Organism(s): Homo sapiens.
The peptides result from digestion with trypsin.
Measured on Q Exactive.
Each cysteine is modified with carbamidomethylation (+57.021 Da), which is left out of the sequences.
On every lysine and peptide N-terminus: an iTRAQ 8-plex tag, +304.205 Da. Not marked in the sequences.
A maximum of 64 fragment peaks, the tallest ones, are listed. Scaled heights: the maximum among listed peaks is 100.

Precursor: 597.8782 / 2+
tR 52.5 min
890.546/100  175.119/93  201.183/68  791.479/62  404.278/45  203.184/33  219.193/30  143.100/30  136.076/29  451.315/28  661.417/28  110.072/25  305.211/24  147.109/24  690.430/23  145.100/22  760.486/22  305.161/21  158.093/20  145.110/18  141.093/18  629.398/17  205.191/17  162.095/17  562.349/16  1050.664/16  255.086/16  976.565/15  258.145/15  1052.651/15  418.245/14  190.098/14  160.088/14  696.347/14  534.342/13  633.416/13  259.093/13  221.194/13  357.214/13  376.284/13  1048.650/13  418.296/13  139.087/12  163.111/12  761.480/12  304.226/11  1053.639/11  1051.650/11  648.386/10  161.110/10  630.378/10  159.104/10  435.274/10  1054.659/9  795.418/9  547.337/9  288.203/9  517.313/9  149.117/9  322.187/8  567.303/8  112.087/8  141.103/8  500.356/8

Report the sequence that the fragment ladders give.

Since the precursor at m/z 597.8782 has charge 2+, its neutral mass is 1193.742 Da.

y series read C-terminus first; origin at water plus a proton (19.018):
y1 175.119: +156.101 = R
y2 322.187: +147.068 = F
y3 435.274: +113.087 = L/I
y4 534.342: +99.068 = V
y5 633.416: +99.074 = V
y6 690.430: +57.014 = G
y7 791.479: +101.049 = T
Final y -> MH+: 403.27 = V with the terminal +304.21

The b ions, taken from the N-terminus, build up from a proton (1.007):
b1 404.278: +403.271 = V with the terminal +304.21
b3 562.349: +158.071 = a gap that fits A + S, or G + T (order open)
b4 661.417: +99.068 = V
b5 760.486: +99.069 = V
Mass difference, last b ion to MH+ minus H2O: 416.25 = a stretch of undetermined residues

The matched sequence, VTGVVLFR, has a theoretical mass of 1193.744 Da. Caveat: nothing in these steps tells L from I.

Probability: 99%
Peak identities: imm(R-NH3) at 112.09, y1-NH3 at 158.09, y1 at 175.12, int(TGV) at 258.15, y2-NH3 at 305.16, tag ion at 305.21, y2 at 322.19, int(TGVV) at 357.21, a1 at 376.28, b1 at 404.28, y3-NH3 at 418.25, y3 at 435.27, y4-NH3 at 517.31, y4 at 534.34, b3 at 562.35, y5 at 633.42, b4 at 661.42, y6 at 690.43, b5 at 760.49, y7 at 791.48